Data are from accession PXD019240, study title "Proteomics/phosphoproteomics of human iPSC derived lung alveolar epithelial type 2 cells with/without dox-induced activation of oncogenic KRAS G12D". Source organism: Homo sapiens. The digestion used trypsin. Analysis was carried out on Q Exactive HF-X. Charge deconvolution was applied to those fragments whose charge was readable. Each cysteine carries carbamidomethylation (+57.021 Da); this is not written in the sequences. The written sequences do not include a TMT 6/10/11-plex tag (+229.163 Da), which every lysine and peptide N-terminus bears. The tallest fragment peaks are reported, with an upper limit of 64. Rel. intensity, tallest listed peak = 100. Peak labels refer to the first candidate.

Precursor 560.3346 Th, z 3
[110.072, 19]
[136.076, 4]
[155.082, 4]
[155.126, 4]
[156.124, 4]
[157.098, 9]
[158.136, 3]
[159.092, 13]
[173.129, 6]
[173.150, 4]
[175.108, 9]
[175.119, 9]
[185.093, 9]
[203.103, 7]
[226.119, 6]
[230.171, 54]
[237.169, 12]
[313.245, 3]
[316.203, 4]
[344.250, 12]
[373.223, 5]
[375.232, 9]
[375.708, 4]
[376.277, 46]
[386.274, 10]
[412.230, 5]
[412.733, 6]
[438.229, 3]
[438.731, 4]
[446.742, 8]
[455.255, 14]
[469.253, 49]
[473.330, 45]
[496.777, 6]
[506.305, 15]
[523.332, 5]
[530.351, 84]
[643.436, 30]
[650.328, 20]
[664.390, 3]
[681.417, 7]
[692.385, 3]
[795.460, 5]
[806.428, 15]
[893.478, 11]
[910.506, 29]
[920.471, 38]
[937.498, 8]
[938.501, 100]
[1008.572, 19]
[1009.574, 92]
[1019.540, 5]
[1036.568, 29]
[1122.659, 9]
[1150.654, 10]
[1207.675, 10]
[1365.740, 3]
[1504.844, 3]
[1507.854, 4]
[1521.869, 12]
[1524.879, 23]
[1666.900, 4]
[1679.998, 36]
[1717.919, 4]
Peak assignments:
  376.277 y1
  473.330 y2
  237.169 y2 2+
  530.351 y3
  643.436 y4
  386.274 b1
  523.332 b2
  412.230 b5 2+
  937.498 b6
  469.253 b6 2+
  1036.568 b7
  506.305 b2-NH3
  692.385 b3-NH3
  806.428 b5-NH3
  920.471 b6-NH3
  1019.540 b7-NH3
  681.417 a3
  1008.572 a7
  155.082 internal GP
  110.072 imm H
  159.092 imm W
  230.171 tag ion
Possible sequences: {"RHWGGNVLGPK": "99%"}
Calculated mass: 1677.9833 Da
Matched intensity: 49%
Bonds covered: 8 of 10
Protein: Large ribosomal subunit protein eL8 (RPL7A, P62424)
Position in protein: 235-245
Precursor neutral mass: 1677.982 Da